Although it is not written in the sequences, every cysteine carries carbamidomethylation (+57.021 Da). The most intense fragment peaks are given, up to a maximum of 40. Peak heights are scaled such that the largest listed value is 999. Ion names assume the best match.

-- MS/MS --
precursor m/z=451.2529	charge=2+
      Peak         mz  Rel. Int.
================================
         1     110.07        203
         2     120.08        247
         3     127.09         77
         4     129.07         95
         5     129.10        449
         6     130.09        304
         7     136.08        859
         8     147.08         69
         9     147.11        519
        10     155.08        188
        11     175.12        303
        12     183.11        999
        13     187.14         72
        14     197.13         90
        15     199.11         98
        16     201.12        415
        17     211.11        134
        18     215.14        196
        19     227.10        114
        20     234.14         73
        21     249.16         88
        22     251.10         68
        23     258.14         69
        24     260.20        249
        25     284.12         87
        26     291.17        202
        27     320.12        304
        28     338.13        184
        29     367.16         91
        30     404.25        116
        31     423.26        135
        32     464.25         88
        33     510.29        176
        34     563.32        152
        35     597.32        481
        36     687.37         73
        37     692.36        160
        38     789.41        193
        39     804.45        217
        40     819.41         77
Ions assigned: 147.11 [y1 +K], 234.14 [y2 +S], 291.17 [y3 +G], 404.25 [y4 +I], 804.45 [y8], 155.08 [b2 +PG], 284.12 [b3 +E], 129.10 [y1-H2O], 130.09 [y1-NH3], 367.16 [b4-H2O], 127.09 [a2], 258.14 [int IGS]
Top candidate: PGETLIGSK
Confidence in the match: firm
Modified residues: none
Calculated monoisotopic mass: 900.4916 Da
Matched intensity: 27%
Cleavages seen: 7 of 8
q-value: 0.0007
Measured neutral mass: 900.491 Da

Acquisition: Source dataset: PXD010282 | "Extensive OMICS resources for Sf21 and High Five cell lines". Species in the dataset: Spodoptera frugiperda and Trichoplusia ni. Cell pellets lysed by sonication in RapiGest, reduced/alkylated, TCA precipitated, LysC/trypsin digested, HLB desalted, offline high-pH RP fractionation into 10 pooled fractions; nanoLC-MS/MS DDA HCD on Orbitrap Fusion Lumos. Experimental condition: strain: Sf21; material: cells; extract: tryptic peptides, high pH reversed-phase prefractionated; method: MaxQuant Andromeda peak list, HCD FTMS. The proteins underwent trypsin digestion. Processing: isotope clusters collapsed and converted to charge 1; other peaks left as measured.